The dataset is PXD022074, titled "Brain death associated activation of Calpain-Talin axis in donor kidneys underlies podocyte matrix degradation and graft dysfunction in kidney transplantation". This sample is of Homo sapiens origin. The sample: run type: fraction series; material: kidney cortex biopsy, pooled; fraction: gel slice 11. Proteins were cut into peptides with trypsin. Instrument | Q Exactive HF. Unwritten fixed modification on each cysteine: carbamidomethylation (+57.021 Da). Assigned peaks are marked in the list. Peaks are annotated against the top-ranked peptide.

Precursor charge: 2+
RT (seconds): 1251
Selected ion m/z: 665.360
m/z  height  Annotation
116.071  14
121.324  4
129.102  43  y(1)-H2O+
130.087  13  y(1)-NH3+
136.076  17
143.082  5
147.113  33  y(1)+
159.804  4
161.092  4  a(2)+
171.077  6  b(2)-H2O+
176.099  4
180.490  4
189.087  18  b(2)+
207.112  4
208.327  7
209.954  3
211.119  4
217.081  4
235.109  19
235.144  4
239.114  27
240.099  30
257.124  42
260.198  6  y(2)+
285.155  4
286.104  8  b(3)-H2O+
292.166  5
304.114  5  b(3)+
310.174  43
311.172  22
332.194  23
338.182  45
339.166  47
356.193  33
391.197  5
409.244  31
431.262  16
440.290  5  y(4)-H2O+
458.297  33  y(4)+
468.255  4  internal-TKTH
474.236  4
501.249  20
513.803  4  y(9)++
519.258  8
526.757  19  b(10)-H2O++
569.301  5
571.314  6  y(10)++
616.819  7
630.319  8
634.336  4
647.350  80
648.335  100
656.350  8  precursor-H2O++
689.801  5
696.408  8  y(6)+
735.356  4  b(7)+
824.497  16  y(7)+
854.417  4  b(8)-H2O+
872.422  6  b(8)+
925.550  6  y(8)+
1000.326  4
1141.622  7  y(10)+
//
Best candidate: STDTTKTHPTIK
Confidence: 0.90
Could also be: none in contention
Mods: none | Calculated mass: 1328.6936 Da | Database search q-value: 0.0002 | Protein match: Transcription factor p65 (RELA, Q04206)